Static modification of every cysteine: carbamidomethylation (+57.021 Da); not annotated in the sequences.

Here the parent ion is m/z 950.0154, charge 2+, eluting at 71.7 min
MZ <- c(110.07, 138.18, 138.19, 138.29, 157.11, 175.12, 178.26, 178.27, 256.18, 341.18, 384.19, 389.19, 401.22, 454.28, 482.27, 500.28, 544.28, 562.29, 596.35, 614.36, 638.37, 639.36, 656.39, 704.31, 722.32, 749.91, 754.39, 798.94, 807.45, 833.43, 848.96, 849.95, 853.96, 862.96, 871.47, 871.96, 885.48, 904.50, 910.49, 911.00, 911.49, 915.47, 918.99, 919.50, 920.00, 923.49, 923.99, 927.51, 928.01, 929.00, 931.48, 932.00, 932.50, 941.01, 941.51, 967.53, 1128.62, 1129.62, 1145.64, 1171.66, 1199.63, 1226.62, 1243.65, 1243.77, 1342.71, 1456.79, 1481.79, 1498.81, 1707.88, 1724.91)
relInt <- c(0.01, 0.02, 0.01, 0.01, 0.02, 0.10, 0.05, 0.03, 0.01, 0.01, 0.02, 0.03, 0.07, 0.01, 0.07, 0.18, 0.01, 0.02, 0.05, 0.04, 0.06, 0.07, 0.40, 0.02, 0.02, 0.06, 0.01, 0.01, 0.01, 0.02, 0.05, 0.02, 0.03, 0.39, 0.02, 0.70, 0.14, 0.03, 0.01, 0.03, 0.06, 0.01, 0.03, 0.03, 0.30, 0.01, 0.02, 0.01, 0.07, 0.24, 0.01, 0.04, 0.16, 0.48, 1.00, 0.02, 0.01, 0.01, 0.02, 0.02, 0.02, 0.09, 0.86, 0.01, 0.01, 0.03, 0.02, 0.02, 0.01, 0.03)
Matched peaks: 175.12 (y1), 401.22 (y3), 656.39 (y5), 967.53 (y8), 871.96 (y16++), 256.18 (b2), 833.43 (b8), 932.50 (b9), 1128.62 (b11), 1243.65 (b12), 1342.71 (b13), 1498.81 (b14), 749.91 (b14++), 1724.91 (b16), 862.96 (b16++), 157.11 (y1-H2O), 384.19 (y3-NH3), 638.37 (y5-H2O), 639.36 (y5-NH3), 754.39 (y6-NH3), 915.47 (b9-NH3), 1226.62 (b12-NH3), 1481.79 (b14-NH3), 1707.88 (b16-NH3), 853.96 (b16-H2O++), 904.50 (a9), 941.01 (precursor-H2O++), 941.51 (precursor-NH3++), 482.27 (int. VRPE), 1129.62 (b11 isotope)
Best hit: RVGGATYQVPVDVRPER - almost certain
Backbone bonds with an ion: 9 of 16; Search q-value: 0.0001; Species: Rhizobium etli; Observed mass: 1898.016 Da

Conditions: Source species: Rhizobium etli CFN 42. The sample: strain: CFN42; material: free-living cells; setting: free-living culture; time: 6 h growth; medium: minimal medium with ammonium chloride and succinate. Protease for the digest: trypsin. These are HCD spectra acquired on LTQ.